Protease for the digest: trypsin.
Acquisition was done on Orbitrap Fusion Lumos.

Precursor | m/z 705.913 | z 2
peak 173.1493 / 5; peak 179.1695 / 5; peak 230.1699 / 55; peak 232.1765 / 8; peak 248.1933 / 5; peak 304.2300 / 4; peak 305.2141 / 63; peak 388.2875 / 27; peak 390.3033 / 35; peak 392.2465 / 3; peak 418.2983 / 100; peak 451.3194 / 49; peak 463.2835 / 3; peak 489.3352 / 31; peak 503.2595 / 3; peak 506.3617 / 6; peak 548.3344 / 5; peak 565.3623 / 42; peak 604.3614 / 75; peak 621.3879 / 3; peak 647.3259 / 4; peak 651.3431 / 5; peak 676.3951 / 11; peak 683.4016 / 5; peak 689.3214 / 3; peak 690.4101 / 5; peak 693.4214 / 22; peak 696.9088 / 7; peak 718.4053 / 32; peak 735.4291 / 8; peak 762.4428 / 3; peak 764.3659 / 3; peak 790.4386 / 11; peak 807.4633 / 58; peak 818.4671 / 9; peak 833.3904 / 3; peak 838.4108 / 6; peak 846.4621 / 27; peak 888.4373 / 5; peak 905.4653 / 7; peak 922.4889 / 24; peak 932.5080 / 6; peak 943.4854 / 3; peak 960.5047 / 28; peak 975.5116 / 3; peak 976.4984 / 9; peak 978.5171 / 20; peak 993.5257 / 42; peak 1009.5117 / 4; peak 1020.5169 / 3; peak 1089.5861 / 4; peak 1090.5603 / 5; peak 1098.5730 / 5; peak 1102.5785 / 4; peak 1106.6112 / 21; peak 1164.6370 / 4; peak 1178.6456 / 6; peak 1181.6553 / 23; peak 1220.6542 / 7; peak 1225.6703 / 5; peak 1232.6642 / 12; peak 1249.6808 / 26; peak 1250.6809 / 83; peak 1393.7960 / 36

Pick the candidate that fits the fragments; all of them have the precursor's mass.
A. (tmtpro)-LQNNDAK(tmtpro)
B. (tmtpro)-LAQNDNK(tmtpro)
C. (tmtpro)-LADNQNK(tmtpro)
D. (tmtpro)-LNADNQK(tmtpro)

Answer: C, (tmtpro)-LADNQNK(tmtpro). Compare the matched b and y ions: 4 for A, 8 for B, 12 for C and 6 for D.

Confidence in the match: 0.99
Peak identities: {"451.32": "y1", "565.36": "y2", "693.42": "y3", "807.46": "y4", "922.49": "y5", "993.53": "y6", "418.30": "b1", "489.34": "b2", "604.36": "b3", "718.41": "b4", "846.46": "b5", "960.50": "b6", "548.33": "y2-NH3", "676.40": "y3-NH3", "790.44": "y4-NH3", "905.47": "y5-NH3", "975.51": "y6-H2O", "976.50": "y6-NH3", "943.49": "b6-NH3", "390.30": "a1", "690.41": "a4", "818.47": "a5", "932.51": "a6", "696.91": "prec-H2O++", "305.21": "tag ion"}